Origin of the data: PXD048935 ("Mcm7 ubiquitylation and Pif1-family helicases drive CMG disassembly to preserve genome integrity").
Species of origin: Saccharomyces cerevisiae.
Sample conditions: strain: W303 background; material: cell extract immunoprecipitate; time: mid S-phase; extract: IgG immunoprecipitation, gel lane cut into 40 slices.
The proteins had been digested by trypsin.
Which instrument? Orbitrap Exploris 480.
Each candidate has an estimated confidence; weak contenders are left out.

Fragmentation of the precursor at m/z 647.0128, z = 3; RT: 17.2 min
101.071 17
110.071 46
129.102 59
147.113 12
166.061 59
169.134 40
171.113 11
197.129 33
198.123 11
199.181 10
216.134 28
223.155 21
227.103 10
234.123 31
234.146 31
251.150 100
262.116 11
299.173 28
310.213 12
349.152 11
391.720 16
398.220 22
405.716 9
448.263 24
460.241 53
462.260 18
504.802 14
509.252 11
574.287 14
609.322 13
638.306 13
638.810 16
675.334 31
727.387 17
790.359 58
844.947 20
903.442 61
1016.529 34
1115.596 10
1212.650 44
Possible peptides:
- IHFNSKPVIIDTNPESK [near certain]
Modifications: none
Precursor error: -2.3 ppm
Cleavages seen: 13 of 16
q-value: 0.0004
Observed mass: 1938.017 Da
Peaks accounted for: 251.150 = b2, 903.442 = y8, 129.102 = y1-H2O, 790.359 = y7, 460.241 = y4, 110.071 = immonium H, 1212.650 = y11, 169.134 = PV-CO internal, 1016.529 = y9, 197.129 = PV internal, 675.334 = y6, 234.146 = y2, 216.134 = y2-H2O, 398.220 = b3, 223.155 = a2, 844.947 = y15^2, 462.260 = b8^2, 727.387 = b6, 574.287 = y5, 609.322 = y16^3, 310.213 = PVI internal, 147.113 = y1, 349.152 = FNS internal, 227.103 = PE internal, 1115.596 = y10